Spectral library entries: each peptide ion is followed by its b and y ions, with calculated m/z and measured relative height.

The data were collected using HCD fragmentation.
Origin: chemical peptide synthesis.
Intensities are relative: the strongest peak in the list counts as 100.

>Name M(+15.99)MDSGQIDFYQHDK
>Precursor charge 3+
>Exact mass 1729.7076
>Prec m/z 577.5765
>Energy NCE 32
[952.4159, 100] [y7]
[690.3206, 67] [y5]
[837.3890, 65] [y6]
[399.1987, 63] [y3]
[1065.5000, 35] [y8]
[666.2222, 29] [b6]
[527.2573, 29] [y4]
[419.1981, 26] [y6^2+]
[262.1397, 23] [y2]
[279.0832, 22] [b2]
[394.1101, 20] [b3]
[726.8231, 20] [y12^2+]
[476.7116, 17] [y7^2+]
[669.3097, 14] [y11^2+]
[147.1128, 14] [y1]
[625.7936, 14] [y10^2+]
[533.2536, 12] [y8^2+]
[481.1421, 12] [b4]
[538.1636, 11] [b5]
[345.6639, 8] [y5^2+]
[894.3332, 6] [b8]
[792.3434, 6] [y13^2+]
[1250.5801, 3] [y10]
[597.2829, 2] [y9^2+]
[779.3062, 2] [b7]
[1193.5586, 2] [y9]
[1337.6121, 1] [y11]

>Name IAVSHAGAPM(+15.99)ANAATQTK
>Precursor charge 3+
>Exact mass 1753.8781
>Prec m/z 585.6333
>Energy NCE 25
[524.7582, 100] [y10^2+]
[707.3835, 90] [b8]
[476.2318, 81] [y9^2+]
[476.2395, 81] [b10^2+]
[785.8857, 66] [y16^2+]
[548.3038, 56] [y5]
[733.3839, 54] [y7]
[821.4043, 53] [y17^2+]
[804.4210, 48] [y8]
[604.2980, 48] [b13^2+]
[619.3409, 37] [y6]
[185.1284, 30] [b2]
[511.7580, 26] [b11^2+]
[402.7218, 26] [b9^2+]
[477.2667, 26] [y4]
[568.7795, 24] [b12^2+]
[736.3516, 20] [y15^2+]
[951.4564, 12] [y9]
[951.4717, 12] [b10]
[690.3405, 11] [b15^2+]
[248.1605, 9] [y2]
[147.1128, 8] [y1]

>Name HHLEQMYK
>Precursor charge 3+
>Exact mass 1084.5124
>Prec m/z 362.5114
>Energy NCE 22
[275.1251, 100] [b2]
[259.1295, 62] [b4^2+]
[441.2166, 47] [y3]
[323.1588, 47] [b5^2+]
[569.2752, 43] [y4]
[310.1761, 42] [y2]
[147.1128, 36] [y1]
[517.2518, 33] [b4]
[645.3104, 33] [b5]
[388.2092, 30] [b3]
[776.3508, 19] [b6]
[698.3178, 16] [y5]
[388.6790, 8] [b6^2+]
[194.6082, 7] [b3^2+]
[138.0662, 5] [b2^2+]
[406.2046, 4] [y6^2+]
[285.1412, 4] [y4^2+]
[474.7340, 1] [y7^2+]
[349.6625, 1] [y5^2+]
[470.2107, 1] [b7^2+]
[221.1120, 1] [y3^2+]

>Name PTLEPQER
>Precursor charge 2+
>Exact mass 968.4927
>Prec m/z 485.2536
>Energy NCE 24
[529.2729, 100] [y4]
[771.3995, 74] [y6]
[199.1077, 59] [b2]
[441.2344, 54] [b4]
[658.3155, 40] [y5]
[872.4472, 37] [y7]
[175.1190, 28] [y1]
[432.2201, 12] [y3]
[312.1918, 9] [b3]
[304.1616, 7] [y2]

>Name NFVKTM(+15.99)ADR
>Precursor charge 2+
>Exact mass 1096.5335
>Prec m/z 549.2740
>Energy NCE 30
[737.3610, 100] [y6]
[737.3651, 100] [b6]
[262.1186, 97] [b2]
[609.2661, 80] [y5]
[836.4294, 68] [y7]
[361.1830, 61] [y3]
[361.1870, 61] [b3]
[418.7184, 49] [y7^2+]
[175.1190, 34] [y1]
[492.2526, 32] [y8^2+]
[369.1842, 24] [y6^2+]
[369.1862, 24] [b6^2+]
[508.2184, 7] [y4]
[923.4291, 6] [b8]
[590.3297, 6] [b5]
[290.1459, 3] [y2]

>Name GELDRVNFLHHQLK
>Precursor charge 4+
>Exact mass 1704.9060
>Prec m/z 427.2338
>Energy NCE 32
[507.2879, 100] [y12^3+]
[525.3143, 64] [y4]
[662.3733, 59] [y5]
[147.1128, 57] [y1]
[187.0713, 57] [b2]
[331.6903, 34] [y5^2+]
[469.5932, 31] [y11^3+]
[260.1969, 26] [y2]
[431.2509, 16] [y10^3+]
[388.2554, 16] [y3]
[263.1608, 14] [y4^2+]
[703.8862, 10] [y11^2+]
[568.3222, 9] [y9^2+]
[518.7880, 8] [y8^2+]
[775.4573, 7] [y6]
[461.7665, 4] [y7^2+]

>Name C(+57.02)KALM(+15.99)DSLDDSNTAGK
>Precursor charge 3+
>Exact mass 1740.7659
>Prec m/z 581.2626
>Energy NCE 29
[807.3479, 100] [y8]
[411.6779, 34] [b7^2+]
[920.4319, 34] [y9]
[692.3210, 33] [y7]
[822.3484, 26] [b7]
[577.2940, 20] [y6]
[368.1618, 14] [b6^2+]
[204.1343, 11] [y2]
[620.2895, 10] [b5]
[275.1714, 10] [y3]
[735.3164, 9] [b6]
[473.2541, 8] [b4]
[490.2620, 8] [y5]
[147.1128, 6] [y1]
[525.7333, 5] [b9^2+]
[376.2191, 5] [y4]
[289.1329, 5] [b2]
[1007.4640, 3] [y10]
[360.1700, 3] [b3]
[310.6484, 2] [b5^2+]
[734.3082, 2] [b13^2+]

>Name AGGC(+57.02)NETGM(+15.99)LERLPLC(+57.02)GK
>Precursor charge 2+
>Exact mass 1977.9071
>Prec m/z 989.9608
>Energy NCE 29
[574.3018, 100] [y5]
[364.1649, 70] [y3]
[1405.6199, 39] [b13]
[972.5295, 28] [y8]
[1390.7181, 26] [y12]
[843.4869, 24] [y7]
[204.1343, 23] [y2]
[1289.6704, 21] [y11]
[925.9315, 20] [y16^2+]
[1085.6135, 17] [y9]
[687.3858, 17] [y6]
[1615.7567, 15] [b15]
[589.2035, 13] [b6]
[954.4423, 9] [y17^2+]
[147.1128, 9] [y1]
[897.4208, 9] [y15^2+]
[1292.5358, 8] [b12]
[817.4055, 8] [y14^2+]
[690.2512, 8] [b7]
[346.1180, 8] [b4]
[760.3840, 7] [y13^2+]
[1007.3921, 7] [b10]
[888.3973, 6] [b16^2+]
[1633.8036, 6] [y14]

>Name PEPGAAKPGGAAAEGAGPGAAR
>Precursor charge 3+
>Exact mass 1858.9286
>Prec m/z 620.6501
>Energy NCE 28
[817.4239, 100] [y20^2+]
[227.1026, 45] [b2]
[656.3475, 12] [y8]
[528.2889, 9] [y6]
[1209.5970, 8] [y15]
[768.8975, 6] [y19^2+]
[471.2674, 5] [y5]
[785.3900, 5] [y9]
[605.3022, 3] [y15^2+]
[599.3260, 3] [y7]
[856.4272, 3] [y10]
[669.3497, 2] [y16^2+]
[236.1373, 2] [y5^2+]
[704.8682, 2] [y17^2+]
[602.8015, 2] [b14^2+]
[740.3868, 2] [y18^2+]
[264.6481, 2] [y6^2+]
[881.9452, 1] [y21^2+]
[538.2802, 1] [b13^2+]
[393.1987, 1] [y9^2+]
[666.8307, 1] [b16^2+]
[927.4643, 1] [y11]
[523.2511, 1] [b6]
[631.3122, 1] [b15^2+]
[695.3415, 1] [b17^2+]
[175.1190, 1] [y1]
[246.1561, 1] [y2]
[328.6774, 1] [y8^2+]
[428.7172, 1] [y10^2+]
[502.7616, 1] [b12^2+]
[452.2140, 1] [b5]
[374.2146, 1] [y4]
[467.2431, 1] [b11^2+]
[1004.5160, 1] [b12]
[651.3461, 1] [b7]
[1112.5443, 1] [y14]
[324.1554, 1] [b3]
[1075.5531, 1] [b13]
[381.1768, 1] [b4]
[1055.5228, 1] [y13]
[464.2358, 1] [y11^2+]
[317.1932, 1] [y3]
[998.5014, 1] [y12]
[933.4789, 1] [b11]
[1337.6920, 1] [y16]

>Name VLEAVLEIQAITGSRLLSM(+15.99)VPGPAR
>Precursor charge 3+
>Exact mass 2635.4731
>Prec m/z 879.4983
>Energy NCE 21
[1063.0935, 100] [y20^2+]
[1006.5515, 72] [y19^2+]
[1212.6676, 47] [y23^2+]
[1212.6881, 47] [y11]
[512.3079, 44] [b5]
[213.1598, 42] [b2]
[885.4882, 40] [y17^2+]
[413.2395, 40] [b4]
[942.0302, 36] [y18^2+]
[1148.1462, 30] [y22^2+]
[1112.6277, 28] [y21^2+]
[821.4589, 24] [y16^2+]
[625.3920, 23] [b6]
[342.2024, 20] [b3]
[497.2831, 19] [y5]
[729.3983, 19] [y14^2+]
[754.4345, 18] [b7]
[785.9403, 15] [y15^2+]
[678.8745, 14] [y13^2+]
[867.5186, 11] [b8]
[943.5030, 8] [y9]
[830.4189, 8] [y8]
[650.3637, 5] [y12^2+]
[995.5771, 5] [b9]
[1066.6143, 5] [b10]
[343.2088, 5] [y3]
[790.9540, 4] [b15^2+]
[1179.6984, 4] [b11]
[904.0380, 3] [b17^2+]
[847.4960, 3] [b16^2+]
[1056.5870, 3] [y10]
[606.8477, 3] [y11^2+]
[175.1190, 3] [y1]
[596.3515, 3] [y6]
[400.2303, 2] [y4]

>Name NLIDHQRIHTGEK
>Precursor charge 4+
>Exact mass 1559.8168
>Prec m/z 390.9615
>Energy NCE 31
[407.5425, 100] [y10^3+]
[369.2002, 95] [y9^3+]
[445.2372, 80] [y11^3+]
[610.8102, 69] [y10^2+]
[147.1128, 55] [y1]
[484.7672, 50] [y8^2+]
[434.2245, 44] [y4]
[439.2356, 29] [b7^2+]
[333.1768, 27] [y3]
[571.2834, 14] [y5]
[667.3522, 14] [y11^2+]
[420.7379, 13] [y7^2+]
[228.1343, 12] [b2]
[276.1554, 8] [y2]
[217.6159, 7] [y4^2+]
[684.3675, 6] [y6]
[968.5272, 4] [y8]
[482.9319, 4] [y12^3+]
[286.1454, 4] [y5^2+]
[456.2453, 4] [b4]
[472.2444, 4] [b12^3+]